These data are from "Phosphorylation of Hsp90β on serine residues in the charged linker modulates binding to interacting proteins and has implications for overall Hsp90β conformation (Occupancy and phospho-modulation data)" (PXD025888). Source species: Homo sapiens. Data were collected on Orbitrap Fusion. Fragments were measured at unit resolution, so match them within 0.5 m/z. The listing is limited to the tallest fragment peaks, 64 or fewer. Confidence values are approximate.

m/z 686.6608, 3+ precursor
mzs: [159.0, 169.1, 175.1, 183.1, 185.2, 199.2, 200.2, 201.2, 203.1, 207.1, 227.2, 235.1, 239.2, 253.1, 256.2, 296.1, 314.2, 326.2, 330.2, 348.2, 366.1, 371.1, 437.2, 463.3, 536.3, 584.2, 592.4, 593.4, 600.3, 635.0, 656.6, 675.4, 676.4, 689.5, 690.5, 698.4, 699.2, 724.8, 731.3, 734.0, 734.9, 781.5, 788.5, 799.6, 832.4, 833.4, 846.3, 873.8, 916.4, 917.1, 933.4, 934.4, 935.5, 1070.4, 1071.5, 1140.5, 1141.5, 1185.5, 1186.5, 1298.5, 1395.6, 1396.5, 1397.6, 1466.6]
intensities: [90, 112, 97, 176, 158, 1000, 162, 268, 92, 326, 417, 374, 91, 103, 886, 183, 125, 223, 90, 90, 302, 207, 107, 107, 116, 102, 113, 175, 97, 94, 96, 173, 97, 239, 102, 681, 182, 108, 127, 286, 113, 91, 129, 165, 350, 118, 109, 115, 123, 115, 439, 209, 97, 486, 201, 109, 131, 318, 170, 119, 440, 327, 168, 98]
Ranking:
1. LLSFMAPIDHTTMNDDAR(+10)	very high, 99%
Chemical formula: C81[13C]6H138N20[15N]4O29S2
Matched intensity: 65%
Backbone bonds with an ion: 15 of 17
From protein: Protein AATF (AATF, Q9NY61)
Location: 523-540
Species: Homo sapiens
Residues whose order the peaks leave open: N14-D15
Assignments:
185.2,y1
199.2,a2
227.2,b2
239.2,y2-NH3
256.2,y2
296.1,b3-H2O
314.2,b3
366.1,y6(2+)
371.1,y3
584.2,y10-H2O(2+)
592.4,b5
593.4,y10(2+)
600.3,y5
698.4,y12(2+)
724.8,y13-H2O(2+)
731.3,y6
734.0,y13(2+)
799.6,y14(2+)
832.4,y7
833.4,y7 M+1
916.4,y8-NH3 or y16(2+)
933.4,y8
934.4,y8 M+1
1070.4,y9
1071.5,y9 M+1
1185.5,y10
1186.5,y10 M+1
1298.5,y11
1395.6,y12
1396.5,y12 M+1
1466.6,y13